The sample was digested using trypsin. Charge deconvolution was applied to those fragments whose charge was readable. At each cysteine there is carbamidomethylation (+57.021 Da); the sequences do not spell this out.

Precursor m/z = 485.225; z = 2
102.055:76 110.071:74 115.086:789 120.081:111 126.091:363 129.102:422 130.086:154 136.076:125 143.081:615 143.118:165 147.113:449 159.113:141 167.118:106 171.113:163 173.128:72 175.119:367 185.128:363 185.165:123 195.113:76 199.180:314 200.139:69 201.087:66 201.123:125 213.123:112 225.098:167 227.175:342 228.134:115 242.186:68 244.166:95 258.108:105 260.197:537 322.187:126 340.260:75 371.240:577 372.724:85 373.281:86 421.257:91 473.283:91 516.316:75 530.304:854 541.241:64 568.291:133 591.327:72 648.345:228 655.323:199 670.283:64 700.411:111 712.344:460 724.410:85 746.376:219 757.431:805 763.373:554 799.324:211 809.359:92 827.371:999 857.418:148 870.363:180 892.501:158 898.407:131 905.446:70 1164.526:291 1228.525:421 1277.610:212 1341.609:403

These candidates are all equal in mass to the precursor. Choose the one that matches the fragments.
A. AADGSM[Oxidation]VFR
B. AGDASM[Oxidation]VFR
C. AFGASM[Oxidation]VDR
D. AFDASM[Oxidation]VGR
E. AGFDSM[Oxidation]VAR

Answer A: AADGSM[Oxidation]VFR. Matching the b and y ions to the spectrum gives 10 for A, 6 for B, 2 for C, 2 for D and 2 for E.

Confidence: near certain
Marked peaks:
115.086,a2
120.081,imm F
143.081,b2
175.119,y1
258.108,b3
322.187,y2
421.257,y3
568.291,y4
591.327,y5-CH4SO
648.345,y6-CH4SO
655.323,y5
712.344,y6
763.373,y7-CH4SO
809.359,y7-H2O
827.371,y7
898.407,y8